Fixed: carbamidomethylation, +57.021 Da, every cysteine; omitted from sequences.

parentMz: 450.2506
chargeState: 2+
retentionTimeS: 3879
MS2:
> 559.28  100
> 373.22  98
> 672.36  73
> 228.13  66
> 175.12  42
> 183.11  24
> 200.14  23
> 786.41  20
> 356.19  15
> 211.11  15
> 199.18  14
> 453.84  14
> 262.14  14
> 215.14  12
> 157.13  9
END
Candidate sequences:
* LNLGEPTR: moderate, 75%
* INLASPER: very low, 25%
Different peptides fit this precursor.
What each peak is, assuming the first: y1 175.12 | y3 373.22 | y5 559.28 | y6 672.36 | y7 786.41 | b2 228.13 | y3-17 356.19 | b2-17 211.11 | a2 200.14

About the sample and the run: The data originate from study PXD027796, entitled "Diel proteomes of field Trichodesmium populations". Experimental condition: organism: Trichodesmium; material: colonies of mixed morphology; setting: open ocean surface, subtropical Atlantic; extract: SDS protein extract, tryptic digest. The digesting enzyme was trypsin. The data come from Q Exactive HF.